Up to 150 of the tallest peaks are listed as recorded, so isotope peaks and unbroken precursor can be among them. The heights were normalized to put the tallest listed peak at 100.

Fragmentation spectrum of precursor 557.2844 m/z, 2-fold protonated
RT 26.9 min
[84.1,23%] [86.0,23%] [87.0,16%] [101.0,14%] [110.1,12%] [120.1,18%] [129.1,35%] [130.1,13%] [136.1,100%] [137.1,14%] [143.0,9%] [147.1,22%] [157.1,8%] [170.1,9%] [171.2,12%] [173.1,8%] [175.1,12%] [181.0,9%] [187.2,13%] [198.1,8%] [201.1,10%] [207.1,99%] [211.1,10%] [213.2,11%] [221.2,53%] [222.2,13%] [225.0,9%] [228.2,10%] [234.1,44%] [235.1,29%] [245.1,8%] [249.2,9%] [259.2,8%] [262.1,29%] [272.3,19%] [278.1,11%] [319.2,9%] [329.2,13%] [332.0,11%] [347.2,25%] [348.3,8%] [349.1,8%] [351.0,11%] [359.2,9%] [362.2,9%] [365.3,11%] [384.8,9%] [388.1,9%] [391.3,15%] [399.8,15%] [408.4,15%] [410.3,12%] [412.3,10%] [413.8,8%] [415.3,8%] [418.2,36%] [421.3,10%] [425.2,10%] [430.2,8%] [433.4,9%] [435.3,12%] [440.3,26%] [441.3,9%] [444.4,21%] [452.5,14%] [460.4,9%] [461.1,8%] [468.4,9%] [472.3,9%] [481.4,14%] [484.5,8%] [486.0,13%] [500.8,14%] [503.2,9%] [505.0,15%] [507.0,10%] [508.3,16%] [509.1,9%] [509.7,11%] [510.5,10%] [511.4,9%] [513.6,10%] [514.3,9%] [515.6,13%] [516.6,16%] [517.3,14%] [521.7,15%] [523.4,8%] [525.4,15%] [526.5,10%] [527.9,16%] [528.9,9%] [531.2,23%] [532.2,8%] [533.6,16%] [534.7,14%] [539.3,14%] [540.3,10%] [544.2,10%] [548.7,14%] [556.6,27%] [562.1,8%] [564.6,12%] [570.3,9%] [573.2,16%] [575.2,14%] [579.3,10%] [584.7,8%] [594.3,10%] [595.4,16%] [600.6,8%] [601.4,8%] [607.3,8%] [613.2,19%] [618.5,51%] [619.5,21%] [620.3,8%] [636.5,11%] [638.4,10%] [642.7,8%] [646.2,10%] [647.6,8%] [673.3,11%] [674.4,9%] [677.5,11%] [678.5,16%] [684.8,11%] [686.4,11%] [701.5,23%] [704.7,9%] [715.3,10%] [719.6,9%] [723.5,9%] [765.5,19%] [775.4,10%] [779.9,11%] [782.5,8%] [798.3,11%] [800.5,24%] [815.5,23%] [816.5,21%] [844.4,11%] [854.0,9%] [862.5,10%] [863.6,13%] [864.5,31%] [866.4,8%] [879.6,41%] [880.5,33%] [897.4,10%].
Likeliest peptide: AYNM[Oxidation]SIALSK
Match probability: 0.99
Molecular formula: C48H80N12O16S; Monoisotopic mass: 1112.5536 Da; Matched intensity: 24%; Backbone bonds with an ion: 7 of 9; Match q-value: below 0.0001; Taxon: Toxoplasma gondii; Residues the ladder does not order: A1-Y2, S5-I6
Explained peaks:
136.1	immonium Y
207.1	a2+
618.5	y6+
234.1	y2+
879.6	y8+
418.2	y4+
129.1	y1-H2O+
235.1	b2+
347.2	y3+
86.0	immonium L/I
147.1	y1+
619.5	y6+ isotope
349.1	b3+

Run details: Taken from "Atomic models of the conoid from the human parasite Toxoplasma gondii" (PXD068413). Source species: Toxoplasma gondii. Isolated conoid preparation run on 12% Bis-Tris SDS-PAGE, lanes cut into three sections and pooled, in-gel trypsin digestion; 2 h gradient on C18 CSH nanocolumn, Orbitrap Eclipse OT-IT-HCD. Digestion enzyme: trypsin. Spectrometer: Orbitrap Eclipse. Expect fragment mass errors of up to 0.5 m/z.